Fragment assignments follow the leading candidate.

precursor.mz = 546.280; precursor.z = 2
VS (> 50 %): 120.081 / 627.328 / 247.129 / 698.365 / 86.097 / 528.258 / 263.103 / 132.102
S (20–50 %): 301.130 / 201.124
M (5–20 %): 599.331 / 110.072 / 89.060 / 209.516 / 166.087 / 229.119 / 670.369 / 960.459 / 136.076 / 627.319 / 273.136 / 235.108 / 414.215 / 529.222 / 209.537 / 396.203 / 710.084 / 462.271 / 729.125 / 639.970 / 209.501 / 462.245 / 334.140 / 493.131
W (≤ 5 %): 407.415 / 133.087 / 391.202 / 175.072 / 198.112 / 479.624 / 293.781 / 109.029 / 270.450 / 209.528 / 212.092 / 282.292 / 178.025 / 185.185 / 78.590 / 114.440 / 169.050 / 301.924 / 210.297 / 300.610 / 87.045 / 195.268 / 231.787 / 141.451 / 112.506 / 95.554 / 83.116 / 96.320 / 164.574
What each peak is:
132.102	y1 +L
247.129	y2 +D
301.130	b2 +HY
414.215	b3 +L
528.258	b4 +N
627.328	b5 +V
698.365	b6 +A
960.459	b8 +FD
229.119	y2-H2O
396.203	b3-H2O
273.136	a2
599.331	a5
670.369	a6
235.108	int. FD-CO
263.103	int. FD
334.140	int. AFD
391.202	int. YLN
86.097	immonium L/I
110.072	immonium H
120.081	immonium F
136.076	immonium Y
ID: HYLNVAFDL
Match probability: 0.99
Modified residues: none
Molecular formula: C52H74N12O14
Calculated monoisotopic mass: 1090.5447 Da
Matched intensity: 76%
Bond coverage: 7 of 8
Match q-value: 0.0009
Organism: Homo sapiens
Order not shown by the fragments: H1-Y2

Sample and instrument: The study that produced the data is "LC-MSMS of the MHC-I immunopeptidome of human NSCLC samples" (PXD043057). The origin of the sample is Homo sapiens. Experimental condition: material: lung tumor tissue; clinical group: non-small cell lung carcinoma; extract: MHC class I immunoprecipitation (W6/32), eluted peptides. No digest: the peptides were measured without adding a protease. Acquisition was done on orbitrap.